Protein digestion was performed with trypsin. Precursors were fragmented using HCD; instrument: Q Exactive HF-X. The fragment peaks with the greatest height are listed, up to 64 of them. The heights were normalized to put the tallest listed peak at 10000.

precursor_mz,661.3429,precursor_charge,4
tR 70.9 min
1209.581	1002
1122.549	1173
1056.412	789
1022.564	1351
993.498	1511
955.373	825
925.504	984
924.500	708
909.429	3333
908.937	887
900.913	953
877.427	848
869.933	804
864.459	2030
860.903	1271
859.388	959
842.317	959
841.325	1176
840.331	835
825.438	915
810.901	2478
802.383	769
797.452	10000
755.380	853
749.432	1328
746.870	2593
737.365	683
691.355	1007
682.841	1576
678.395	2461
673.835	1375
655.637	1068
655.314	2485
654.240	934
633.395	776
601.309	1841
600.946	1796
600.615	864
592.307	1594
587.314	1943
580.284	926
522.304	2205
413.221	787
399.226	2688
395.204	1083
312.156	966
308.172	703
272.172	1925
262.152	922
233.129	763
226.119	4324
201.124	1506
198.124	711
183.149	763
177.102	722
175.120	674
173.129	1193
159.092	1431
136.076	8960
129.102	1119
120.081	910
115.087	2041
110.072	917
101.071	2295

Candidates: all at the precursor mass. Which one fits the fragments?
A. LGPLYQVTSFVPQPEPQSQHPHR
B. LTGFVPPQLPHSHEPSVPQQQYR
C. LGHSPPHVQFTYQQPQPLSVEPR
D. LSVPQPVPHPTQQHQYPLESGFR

C, which is LGHSPPHVQFTYQQPQPLSVEPR.

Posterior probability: 99%
Peak labels:
mz,ion
797.452,y7
136.076,imm Y
226.119,int. QP
399.226,y7++
746.870,b13++
810.901,b14++
101.071,imm Q
587.314,y5
272.172,y2
601.309,b11++
592.307,b11-H2O++
682.841,b12++
673.835,b12-H2O++
1022.564,y9
395.204,b4
925.504,y8
110.072,imm H
825.438,b8
120.081,imm F
413.221,b8++
802.383,b14-NH3++
198.124,int. QP-CO
308.172,b3
175.120,y1
Another precursor seems to contribute: LSEEDAGVFISR (2+, m/z 661.84): b2 201.124, y2 262.152, y4 522.304, y6 678.395, y7 749.432, y8 864.459, y9 993.498, y10 1122.549, y11 1209.581